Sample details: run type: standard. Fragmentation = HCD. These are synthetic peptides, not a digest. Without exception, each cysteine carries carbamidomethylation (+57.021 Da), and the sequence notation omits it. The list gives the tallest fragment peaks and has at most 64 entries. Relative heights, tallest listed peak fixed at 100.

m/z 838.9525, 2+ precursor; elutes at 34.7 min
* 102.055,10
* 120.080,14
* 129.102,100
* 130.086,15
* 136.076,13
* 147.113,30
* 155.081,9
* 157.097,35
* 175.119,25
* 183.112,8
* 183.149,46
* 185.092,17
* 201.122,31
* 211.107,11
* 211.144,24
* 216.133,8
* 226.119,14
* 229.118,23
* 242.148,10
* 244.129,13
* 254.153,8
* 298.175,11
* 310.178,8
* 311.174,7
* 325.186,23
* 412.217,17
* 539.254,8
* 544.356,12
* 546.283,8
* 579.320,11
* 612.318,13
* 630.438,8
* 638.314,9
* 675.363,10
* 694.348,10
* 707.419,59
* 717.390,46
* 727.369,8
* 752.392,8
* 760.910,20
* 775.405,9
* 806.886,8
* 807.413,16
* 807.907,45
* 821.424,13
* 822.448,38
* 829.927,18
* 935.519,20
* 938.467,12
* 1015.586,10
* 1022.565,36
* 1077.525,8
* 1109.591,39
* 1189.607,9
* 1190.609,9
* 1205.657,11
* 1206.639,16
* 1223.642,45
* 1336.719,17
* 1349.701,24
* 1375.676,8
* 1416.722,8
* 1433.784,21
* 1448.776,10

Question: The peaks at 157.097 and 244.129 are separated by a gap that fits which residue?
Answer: Between the peaks lies a gap of 87.032, matching serine (S), for which the residue mass is 87.032.

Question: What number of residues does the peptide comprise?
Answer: The peptide is 16 residues long.

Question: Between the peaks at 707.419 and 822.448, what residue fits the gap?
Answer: Observed difference: 115.029. Matching residue: aspartate (D). Residue mass: 115.027.

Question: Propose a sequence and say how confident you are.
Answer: GVSPLNSSIDYGRLAK (0.99)

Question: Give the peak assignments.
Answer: 129.102 (a(2)), 130.086 (y(1)-NH3), 136.076 (immonium Y), 147.113 (y(1)), 157.097 (b(2)), 183.149 (internal PL-CO), 185.092 (internal SP), 201.122 (y(2)-NH3), 211.144 (internal PL), 216.133 (a(3)), 226.119 (b(3)-H2O), 229.118 (internal ID), 244.129 (b(3)), 298.175 (internal SPL), 325.186 (internal PLN), 412.217 (internal SPLN), 544.356 (y(5)), 612.318 (y(11)^2), 638.314 (b(7)-NH3), 707.419 (y(6)), 717.390 (y(13)^2), 752.392 (y(14)-NH3^2), 760.910 (y(14)^2), 822.448 (y(7)), 935.519 (y(8)), 1022.565 (y(9)), 1109.591 (y(10)), 1223.642 (y(11)), 1336.719 (y(12)), 1433.784 (y(13))

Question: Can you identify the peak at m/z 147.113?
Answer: It is y(1) at m/z 147.113: the last residue (K), charge 1+.

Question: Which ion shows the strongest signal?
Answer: Peak at m/z 129.102, assigned a(2): the first 2 residues (GV), charge 1+, minus CO.

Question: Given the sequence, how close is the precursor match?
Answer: From the calculated m/z, 838.9519, an error of +0.7 ppm follows.

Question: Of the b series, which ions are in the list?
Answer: b2 and b3.